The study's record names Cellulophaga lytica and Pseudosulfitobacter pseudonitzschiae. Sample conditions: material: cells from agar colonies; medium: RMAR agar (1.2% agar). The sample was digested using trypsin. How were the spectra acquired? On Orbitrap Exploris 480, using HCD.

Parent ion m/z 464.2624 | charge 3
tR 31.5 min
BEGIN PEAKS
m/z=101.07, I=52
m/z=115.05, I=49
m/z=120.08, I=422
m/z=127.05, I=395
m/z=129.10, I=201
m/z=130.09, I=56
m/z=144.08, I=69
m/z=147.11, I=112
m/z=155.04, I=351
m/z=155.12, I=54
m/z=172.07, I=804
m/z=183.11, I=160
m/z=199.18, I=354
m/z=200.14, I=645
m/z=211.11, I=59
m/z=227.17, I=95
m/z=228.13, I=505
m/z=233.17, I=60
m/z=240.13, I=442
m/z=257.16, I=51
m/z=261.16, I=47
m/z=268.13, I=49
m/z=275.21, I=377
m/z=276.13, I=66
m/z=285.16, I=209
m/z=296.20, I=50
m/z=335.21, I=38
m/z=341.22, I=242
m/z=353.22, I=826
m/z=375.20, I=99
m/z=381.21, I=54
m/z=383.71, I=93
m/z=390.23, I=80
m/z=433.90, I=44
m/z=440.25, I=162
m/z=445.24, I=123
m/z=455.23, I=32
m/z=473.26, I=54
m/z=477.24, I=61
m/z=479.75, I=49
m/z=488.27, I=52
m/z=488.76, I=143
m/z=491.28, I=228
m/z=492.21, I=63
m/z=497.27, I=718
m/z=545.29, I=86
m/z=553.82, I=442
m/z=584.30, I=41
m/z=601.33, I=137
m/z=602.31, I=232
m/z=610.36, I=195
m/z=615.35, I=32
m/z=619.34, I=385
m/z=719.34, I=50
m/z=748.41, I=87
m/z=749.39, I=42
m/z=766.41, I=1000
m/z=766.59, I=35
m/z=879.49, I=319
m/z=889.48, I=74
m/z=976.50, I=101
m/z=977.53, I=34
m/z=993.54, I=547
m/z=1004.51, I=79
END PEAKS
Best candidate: GNLINLFQTDKK 99%
Modifications: none | Formula: C62H103N17O19 | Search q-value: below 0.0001 | Observed mass: 1389.765 Da | Order taken from the database: G1-N2
Peak assignments:
101.07,Q immonium
120.08,F immonium
129.10,y1-H2O
130.09,y1-NH3
144.08,a2
147.11,y1
155.04,b2-NH3
172.07,b2
199.18,internal LI-CO
200.14,internal NL-CO
227.17,internal LI
228.13,internal NL
233.17,internal LF-CO
257.16,a3
261.16,internal LF
268.13,b3-NH3
275.21,y2
276.13,internal FQ
285.16,b3
341.22,internal NLI
375.20,internal NLF
381.21,b4-NH3
383.71,y6^2
390.23,y3
440.25,y7^2
488.27,y8-H2O^2
488.76,y8-NH3^2
491.28,y4
492.21,internal FQTD
497.27,y8^2
553.82,y9^2
601.33,y5-H2O
602.31,y5-NH3
610.36,y10^2
619.34,y5
748.41,y6-H2O
766.41,y6
879.49,y7
976.50,y8-NH3
993.54,y8